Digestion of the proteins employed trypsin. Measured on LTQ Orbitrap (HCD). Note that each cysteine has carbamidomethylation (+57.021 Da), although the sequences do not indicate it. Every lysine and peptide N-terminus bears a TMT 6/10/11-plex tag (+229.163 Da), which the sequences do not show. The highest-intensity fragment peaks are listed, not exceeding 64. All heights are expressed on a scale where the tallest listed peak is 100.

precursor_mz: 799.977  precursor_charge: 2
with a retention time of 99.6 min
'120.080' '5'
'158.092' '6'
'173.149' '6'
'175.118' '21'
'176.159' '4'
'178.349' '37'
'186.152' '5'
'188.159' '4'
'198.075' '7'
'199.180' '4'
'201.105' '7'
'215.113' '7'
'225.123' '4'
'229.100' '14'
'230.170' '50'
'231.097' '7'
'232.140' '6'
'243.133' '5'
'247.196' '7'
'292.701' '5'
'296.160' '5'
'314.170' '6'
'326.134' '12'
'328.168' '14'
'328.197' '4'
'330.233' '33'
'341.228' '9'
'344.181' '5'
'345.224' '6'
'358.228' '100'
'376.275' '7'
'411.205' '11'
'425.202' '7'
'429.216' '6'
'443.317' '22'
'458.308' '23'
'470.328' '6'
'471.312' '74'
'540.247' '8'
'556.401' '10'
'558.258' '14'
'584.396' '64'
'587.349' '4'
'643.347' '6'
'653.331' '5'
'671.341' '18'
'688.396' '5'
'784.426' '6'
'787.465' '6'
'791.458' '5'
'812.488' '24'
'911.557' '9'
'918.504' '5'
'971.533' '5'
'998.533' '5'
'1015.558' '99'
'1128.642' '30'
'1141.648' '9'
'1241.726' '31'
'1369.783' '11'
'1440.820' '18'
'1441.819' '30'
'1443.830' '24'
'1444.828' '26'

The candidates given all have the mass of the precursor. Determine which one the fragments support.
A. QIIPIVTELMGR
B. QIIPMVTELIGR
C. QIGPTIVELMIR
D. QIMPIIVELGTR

Choose B, QIIPMVTELIGR.

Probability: 99%
Fragment matches: y(1)+ 175.118, y(2)+ 232.140, y(3)+ 345.224, y(4)+ 458.308, y(5)+ 587.349, y(6)+ 688.396, y(7)+ 787.465, y(8)+ 918.504, y(9)+ 1015.558, y(10)+ 1128.642, y(11)+ 1241.726, b(1)+ 358.228, b(2)+ 471.312, b(3)+ 584.396, b(5)+ 812.488, b(6)+ 911.557, b(8)+ 1141.648, y(1)-NH3+ 158.092, y(2)-NH3+ 215.113, y(3)-NH3+ 328.197, y(9)-NH3+ 998.533, a(1)+ 330.233, a(2)+ 443.317, a(3)+ 556.401, precursor-NH3++ 791.458, internal PM-CO 201.105, internal EL-H2O 225.123, internal PM 229.100, internal TE 231.097, internal EL 243.133, internal PMV 328.168, internal TEL 344.181, internal PMVT 429.216, internal PMVTE 558.258, internal PMVTEL 671.341, intact tag 230.170